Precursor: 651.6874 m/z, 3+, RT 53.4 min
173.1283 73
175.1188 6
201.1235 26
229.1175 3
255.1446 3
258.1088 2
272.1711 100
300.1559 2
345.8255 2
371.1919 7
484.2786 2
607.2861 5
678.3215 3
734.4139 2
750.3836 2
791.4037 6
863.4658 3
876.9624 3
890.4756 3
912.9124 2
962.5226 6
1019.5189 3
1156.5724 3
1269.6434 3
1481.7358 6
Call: TVLDAALLHEVIAGYDPR
Conf.: 0.99
Calculated mass: 1952.0367 Da
Share of listed intensity explained: 91%
Bond coverage: 10 of 17
Protein: Glutamyl-tRNA(Gln) amidotransferase subunit A (gatA, A0A9R0NT75)
Precursor neutral mass: 1952.040 Da
Assignments:
- 175.1188: y1+ +R
- 272.1711: y2+ +P
- 607.2861: y5+ +GYD
- 678.3215: y6+ +A
- 791.4037: y7+ +I
- 890.4756: y8+ +V
- 1019.5189: y9+ +E
- 1156.5724: y10+ +H
- 1269.6434: y11+ +L
- 876.9624: y16++
- 201.1235: b2+ +TV
- 255.1446: y2-NH3+
- 173.1283: a2+
- 229.1175: internal LD
- 258.1088: internal DAA
- 300.1559: internal LDA
- 371.1919: internal LDAA

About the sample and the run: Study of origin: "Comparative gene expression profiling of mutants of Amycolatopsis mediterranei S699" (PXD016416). This sample is of Amycolatopsis mediterranei S699 origin. The peptides come from proteins digested with trypsin. Analysis was carried out on Q Exactive.